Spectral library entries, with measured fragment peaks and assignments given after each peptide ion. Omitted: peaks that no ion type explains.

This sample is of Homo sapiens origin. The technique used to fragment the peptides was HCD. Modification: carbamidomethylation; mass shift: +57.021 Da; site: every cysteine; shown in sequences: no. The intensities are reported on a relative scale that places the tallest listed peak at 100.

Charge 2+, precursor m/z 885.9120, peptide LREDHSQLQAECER
'157.109','1' [y1-H2O+]
'158.093','1' [y1-NH3+]
'175.119','17' [y1+]
'253.165','9' [b2-NH3+]
'270.193','3' [b2+]
'371.244','2' [a3+]
'399.234','3' [b3+]
'447.166','3' [y3-NH3+]
'464.194','14' [y3+]
'514.262','100' [b4+]
'629.286','6' [y10++]
'651.315','3' [b5+]
'664.273','4' [y5+]
'738.357','6' [b6+]
'792.330','6' [y6+]
'829.375','2' [y13++]
'876.908','39' [prec-H2O++]
'877.403','87' [prec-NH3++]
'905.419','2' [y7+]
'979.501','3' [b8+]
'1033.470','3' [y8+]
'1107.562','2' [b9+]
'1120.506','11' [y9+]
'1240.537','3' [y10-NH3+]
'1257.565','80' [y10+]
'1307.638','8' [b11+]
'1372.602','3' [y11+]
'1501.630','7' [y12+]
'1596.722','10' [b13+]
How sure: 0.99

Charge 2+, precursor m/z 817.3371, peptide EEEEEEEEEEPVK
'102.055','48' [a1+]
'129.102','25' [y1-H2O+]
'130.086','14' [y1-NH3+]
'147.113','30' [y1+]
'169.133','12' [int. PV-CO]
'197.128','11' [int. PV]
'231.097','33' [a2+]
'241.082','100' [b2-H2O+]
'246.181','7' [y2+]
'259.092','76' [b2+]
'343.234','64' [y3+]
'370.124','38' [b3-H2O+]
'388.135','25' [b3+]
'454.267','13' [y4-H2O+]
'472.278','9' [y4+]
'499.166','17' [b4-H2O+]
'517.177','8' [b4+]
'601.318','12' [y5+]
'628.210','8' [b5-H2O+]
'646.223','6' [b5+]
'730.361','14' [y6+]
'775.260','5' [b6+]
'841.396','7' [y7-H2O+]
'859.407','21' [y7+]
'970.437','9' [y8-H2O+]
'988.447','21' [y8+]
'1099.479','7' [y9-H2O+]
'1117.494','17' [y9+]
'1246.531','12' [y10+]
'1375.570','10' [y11+]
How sure: 0.99

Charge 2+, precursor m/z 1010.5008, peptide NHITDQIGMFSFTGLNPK
'147.113','4' [y1+]
'226.155','3' [y2-H2O+]
'235.083','31' [b2-NH3+]
'244.165','33' [y2+]
'251.150','4' [int. HI]
'252.109','100' [b2+]
'341.182','6' [y3-NH3+]
'347.184','4' [b3-H2O+]
'348.166','9' [b3-NH3+]
'358.208','14' [y3+]
'365.193','49' [b3+]
'449.218','3' [b4-NH3+]
'466.240','13' [b4+]
'528.313','12' [y5+]
'581.271','10' [b5+]
'629.360','11' [y6+]
'692.307','4' [b6-NH3+]
'709.326','23' [b6+]
'794.410','6' [a7+]
'805.386','10' [b7-NH3+]
'822.406','20' [b7+]
'863.461','12' [y8+]
'879.434','10' [b8+]
'1001.484','5' [prec-H2O++]
'1141.562','9' [y10+]
'1157.525','8' [b10+]
'1198.595','45' [y11+]
'1311.682','14' [y12+]
'1439.729','10' [y13+]
'1554.753','12' [y14+]
'1638.793','4' [y15-NH3+]
'1655.816','35' [y15+]
'1768.904','16' [y16+]
How sure: 0.99

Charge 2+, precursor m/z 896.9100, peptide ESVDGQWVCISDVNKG
'186.123','9' [y2-H2O+]
'217.080','11' [b2+]
'272.124','11' [int. VDG]
'298.138','36' [b3-H2O+]
'301.114','24' [int. DGQ]
'318.177','44' [y3+]
'532.266','12' [y5+]
'598.242','19' [b6-H2O+]
'619.304','58' [y6+]
'732.385','20' [y7+]
'784.320','21' [b7-H2O+]
'892.414','100' [y8+]
'991.484','70' [y9+]
'1177.573','73' [y10+]
'1477.649','14' [y13+]
How sure: 0.99